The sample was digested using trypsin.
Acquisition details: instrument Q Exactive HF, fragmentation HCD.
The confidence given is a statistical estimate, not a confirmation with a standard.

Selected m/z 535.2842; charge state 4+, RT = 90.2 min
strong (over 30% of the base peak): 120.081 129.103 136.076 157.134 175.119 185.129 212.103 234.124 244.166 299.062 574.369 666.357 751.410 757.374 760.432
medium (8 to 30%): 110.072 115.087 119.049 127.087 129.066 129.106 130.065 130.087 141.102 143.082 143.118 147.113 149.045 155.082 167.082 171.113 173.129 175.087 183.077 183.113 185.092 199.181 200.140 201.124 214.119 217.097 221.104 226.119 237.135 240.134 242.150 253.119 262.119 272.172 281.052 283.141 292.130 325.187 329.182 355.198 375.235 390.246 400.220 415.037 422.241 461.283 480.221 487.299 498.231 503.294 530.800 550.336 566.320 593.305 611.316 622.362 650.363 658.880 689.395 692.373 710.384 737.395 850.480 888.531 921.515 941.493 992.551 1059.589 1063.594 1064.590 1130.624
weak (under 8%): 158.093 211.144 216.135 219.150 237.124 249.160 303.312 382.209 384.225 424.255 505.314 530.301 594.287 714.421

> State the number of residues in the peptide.
It contains 20 residues.

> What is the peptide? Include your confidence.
{"NFAEKAPSMVAAAVTYSKPR": 0.99}

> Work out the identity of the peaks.
120.08 → imm F
136.08 → imm Y
158.09 → y1-NH3
175.12 → y1
214.12 → int(AAA)
234.12 → a2
242.15 → int(VAA)
262.12 → b2
272.17 → y2
329.18 → int(AEK)
355.20 → y10+++
384.23 → int(KAPS)
400.22 → int(AEKA)
480.22 → b9-NH3++
487.30 → y4
650.36 → y5
751.41 → y6
850.48 → y7
921.52 → y8
992.55 → y9
1063.59 → y10
1064.59 → y10 isotope